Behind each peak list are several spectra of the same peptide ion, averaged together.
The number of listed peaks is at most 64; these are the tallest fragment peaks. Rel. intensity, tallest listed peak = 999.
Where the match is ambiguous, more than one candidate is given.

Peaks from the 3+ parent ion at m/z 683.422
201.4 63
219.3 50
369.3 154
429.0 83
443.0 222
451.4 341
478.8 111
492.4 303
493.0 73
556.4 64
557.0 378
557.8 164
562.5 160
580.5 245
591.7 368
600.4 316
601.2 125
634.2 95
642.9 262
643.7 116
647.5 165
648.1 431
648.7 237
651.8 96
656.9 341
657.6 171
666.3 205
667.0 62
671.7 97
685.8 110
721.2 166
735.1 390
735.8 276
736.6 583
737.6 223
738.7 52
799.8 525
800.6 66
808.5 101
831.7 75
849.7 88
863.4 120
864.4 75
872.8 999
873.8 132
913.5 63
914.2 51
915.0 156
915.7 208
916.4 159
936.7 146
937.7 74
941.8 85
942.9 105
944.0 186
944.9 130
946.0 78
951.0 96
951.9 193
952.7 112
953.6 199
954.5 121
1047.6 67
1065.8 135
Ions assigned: 451.4: y1 +K[+304.2054], 580.5: y2 +E, 736.6: y4 +GV, 849.7: y5 +L, 936.7: y6 +S, 1065.8: y7 +E, 443.0: b2^2+ +[+304.2054]-K[+304.2054]F, 492.4: b3^2+ +V, 557.0: b4^2+ +E, 600.4: b5^2+ +S, 685.8: b7^2+ +LG, 735.1: b8^2+ +V, 799.8: b9^2+ +E, 562.5: y2-H2O, 831.7: y5-H2O, 591.7: b5-H2O^2+, 937.7: y6 isotope
Peptide matches:
1) [+304.2054]-K[+304.2054]FVESLGVEK[+304.2054] [very high]
Modifications: an iTRAQ 8-plex tag on the N-terminus, an iTRAQ 8-plex tag on K1 and an iTRAQ 8-plex tag on K10 | Formula: C73[13C]21H158N21[15N]3O25 | Calculated mass: 2047.2446 Da | Explained intensity: 38% | Cleavages seen: 8 of 9 | From protein: Ribulose bisphosphate carboxylase/oxygenase activase, chloroplastic (RCA, P10896) | Species: Arabidopsis thaliana

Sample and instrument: Source species: Arabidopsis thaliana. Fragmentation was done with CID. Low-resolution MS/MS; allow 0.5 m/z on fragment masses.